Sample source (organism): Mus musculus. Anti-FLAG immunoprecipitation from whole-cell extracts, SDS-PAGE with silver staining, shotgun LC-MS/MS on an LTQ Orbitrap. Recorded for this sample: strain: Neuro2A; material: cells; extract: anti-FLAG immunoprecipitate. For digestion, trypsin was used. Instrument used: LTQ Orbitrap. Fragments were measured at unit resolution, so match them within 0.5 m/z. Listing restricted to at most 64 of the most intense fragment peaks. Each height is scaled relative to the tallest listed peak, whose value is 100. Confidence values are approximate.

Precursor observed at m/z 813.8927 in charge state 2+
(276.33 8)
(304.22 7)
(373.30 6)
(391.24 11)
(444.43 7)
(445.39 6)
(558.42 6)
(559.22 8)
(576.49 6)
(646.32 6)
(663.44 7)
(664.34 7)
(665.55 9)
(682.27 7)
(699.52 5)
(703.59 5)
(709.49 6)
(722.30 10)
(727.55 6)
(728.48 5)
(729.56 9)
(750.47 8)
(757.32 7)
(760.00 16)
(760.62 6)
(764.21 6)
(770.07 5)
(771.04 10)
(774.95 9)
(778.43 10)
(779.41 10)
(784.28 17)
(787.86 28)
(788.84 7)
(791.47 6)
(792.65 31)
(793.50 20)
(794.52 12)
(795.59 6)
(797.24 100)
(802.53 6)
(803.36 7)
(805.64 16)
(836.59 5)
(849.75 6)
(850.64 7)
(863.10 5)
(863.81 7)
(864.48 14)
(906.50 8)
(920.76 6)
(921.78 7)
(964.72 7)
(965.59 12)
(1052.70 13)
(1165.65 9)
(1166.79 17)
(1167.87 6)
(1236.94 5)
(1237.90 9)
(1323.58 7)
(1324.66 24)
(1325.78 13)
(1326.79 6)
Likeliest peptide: [Carbamidomethyl]-VFSANSTAAC[Carbamidomethyl]TELAK (confidence 70%)
Assignments: y7 = 792.65; y9 = 964.72; y11 = 1165.65; y13 = 1323.58; b2 = 304.22; b3 = 391.24; b5 = 576.49; b6 = 663.44; b9 = 906.50; b3-H2O = 373.30; b4-H2O = 444.43; b5-H2O = 558.42; b5-NH3 = 559.22; b6-NH3 = 646.32; a2 = 276.33; y7 isotope = 793.50